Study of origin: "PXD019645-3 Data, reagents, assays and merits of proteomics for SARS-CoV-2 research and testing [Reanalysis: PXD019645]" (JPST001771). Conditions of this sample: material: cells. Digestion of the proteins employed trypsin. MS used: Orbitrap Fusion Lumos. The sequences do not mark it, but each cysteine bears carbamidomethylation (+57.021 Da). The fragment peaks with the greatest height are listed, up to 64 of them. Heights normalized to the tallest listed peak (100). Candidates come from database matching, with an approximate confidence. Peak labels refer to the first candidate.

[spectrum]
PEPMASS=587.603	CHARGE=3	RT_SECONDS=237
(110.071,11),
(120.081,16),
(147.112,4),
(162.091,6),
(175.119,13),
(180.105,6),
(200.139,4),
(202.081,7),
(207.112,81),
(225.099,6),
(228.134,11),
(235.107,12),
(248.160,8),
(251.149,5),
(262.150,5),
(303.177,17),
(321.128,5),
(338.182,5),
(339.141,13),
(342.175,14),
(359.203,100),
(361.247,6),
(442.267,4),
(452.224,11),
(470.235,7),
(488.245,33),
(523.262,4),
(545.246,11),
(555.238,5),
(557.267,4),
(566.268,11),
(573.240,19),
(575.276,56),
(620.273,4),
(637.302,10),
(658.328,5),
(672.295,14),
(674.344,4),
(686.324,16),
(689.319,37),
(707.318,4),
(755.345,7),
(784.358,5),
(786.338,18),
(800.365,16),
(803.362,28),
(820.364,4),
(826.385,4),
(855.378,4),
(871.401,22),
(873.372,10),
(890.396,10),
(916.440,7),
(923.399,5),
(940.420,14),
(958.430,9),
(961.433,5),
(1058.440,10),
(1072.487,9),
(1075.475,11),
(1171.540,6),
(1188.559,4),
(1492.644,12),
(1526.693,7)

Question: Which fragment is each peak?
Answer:
110.071  Imm-H
120.081  Imm-F
175.119  y1
180.105  y3 2+
200.139  int IN-CO
202.081  int NS
207.112  a2
225.099  int SH
228.134  int IN
235.107  b2
251.149  int HI
262.150  y2
321.128  int NSH-H2O
338.182  int SHI
339.141  int NSH
342.175  y3-NH3
359.203  y3
452.224  int NSHI
470.235  y4-H2O
488.245  y4
545.246  a5
557.267  y5-H2O
573.240  b5
575.276  y5
658.328  a6
672.295  y6-NH3
686.324  b6
689.319  y6
786.338  y7-NH3
800.365  b7
803.362  y7
871.401  b8
873.372  y8-NH3
890.396  y8
940.420  b9-H2O
958.430  b9
961.433  y9
1058.440  y10-NH3
1072.487  b10
1075.475  y10
1171.540  y11-NH3
1188.559  y11
1526.693  y14

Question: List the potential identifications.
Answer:
1) SFNSHINASNNSEPSR - 0.99

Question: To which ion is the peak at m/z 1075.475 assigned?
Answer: Identity of m/z 1075.475: y10 - the last 10 residues (NASNNSEPSR), charge 1+.

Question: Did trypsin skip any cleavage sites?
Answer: None present.